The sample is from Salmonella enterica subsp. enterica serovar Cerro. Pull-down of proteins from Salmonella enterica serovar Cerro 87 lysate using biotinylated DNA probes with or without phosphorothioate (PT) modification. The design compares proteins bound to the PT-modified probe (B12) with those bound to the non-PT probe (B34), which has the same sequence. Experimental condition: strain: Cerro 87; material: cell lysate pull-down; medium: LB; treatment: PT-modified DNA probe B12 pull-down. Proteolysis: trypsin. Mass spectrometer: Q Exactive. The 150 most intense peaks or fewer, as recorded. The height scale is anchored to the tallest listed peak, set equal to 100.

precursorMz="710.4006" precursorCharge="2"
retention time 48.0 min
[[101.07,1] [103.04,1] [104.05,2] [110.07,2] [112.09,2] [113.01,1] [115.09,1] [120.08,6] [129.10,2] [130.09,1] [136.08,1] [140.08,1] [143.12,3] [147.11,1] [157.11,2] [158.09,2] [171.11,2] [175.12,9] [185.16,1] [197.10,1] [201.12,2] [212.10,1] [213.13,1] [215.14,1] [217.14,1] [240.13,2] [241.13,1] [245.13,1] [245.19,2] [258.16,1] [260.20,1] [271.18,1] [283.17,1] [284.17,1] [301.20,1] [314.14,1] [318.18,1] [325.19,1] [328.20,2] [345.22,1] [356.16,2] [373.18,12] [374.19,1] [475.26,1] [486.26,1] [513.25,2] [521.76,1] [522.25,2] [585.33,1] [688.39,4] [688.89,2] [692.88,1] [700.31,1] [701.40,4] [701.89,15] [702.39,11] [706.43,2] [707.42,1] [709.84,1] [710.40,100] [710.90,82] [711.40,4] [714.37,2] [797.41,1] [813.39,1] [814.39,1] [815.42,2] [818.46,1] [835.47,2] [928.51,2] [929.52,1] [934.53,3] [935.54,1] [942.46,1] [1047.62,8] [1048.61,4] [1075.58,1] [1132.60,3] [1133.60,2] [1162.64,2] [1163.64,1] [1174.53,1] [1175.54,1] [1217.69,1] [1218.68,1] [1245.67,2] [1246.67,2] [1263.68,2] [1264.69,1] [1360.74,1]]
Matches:
1. RTDIVETLFGIR, 0.99
Modified residues: none
Mass error: -1.1 ppm
Bond coverage: 11 of 11
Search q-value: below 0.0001
Order taken from the database: none
Matched peaks:
175.12 → y1
345.22 → y3
706.43 → y6
835.47 → y7
934.53 → y8
1047.62 → y9
1162.64 → y10
1263.68 → y11
258.16 → b2
373.18 → b3
486.26 → b4
585.33 → b5
714.37 → b6
815.42 → b7
928.51 → b8
1075.58 → b9
1132.60 → b10
1245.67 → b11
157.11 → y1-H2O
158.09 → y1-NH3
271.18 → y2-NH3
328.20 → y3-NH3
475.26 → y4-NH3
241.13 → b2-NH3
356.16 → b3-NH3
797.41 → b7-H2O
1217.69 → a11
701.40 → p-H2O++
701.89 → p-NH3++
710.40 → p++
143.12 → int. GI-CO
171.11 → int. GI
215.14 → int. TL
318.18 → int. LFG
112.09 → imm. R-NH3
120.08 → imm. F
374.19 → b3 13C
702.39 → p-NH3++ 13C
707.42 → y6 13C
710.90 → p++ 13C
711.40 → p++ 13C2
929.52 → b8 13C
935.54 → y8 13C
1048.61 → y9 13C
1133.60 → b10 13C
1163.64 → y10 13C
1246.67 → b11 13C
1264.69 → y11 13C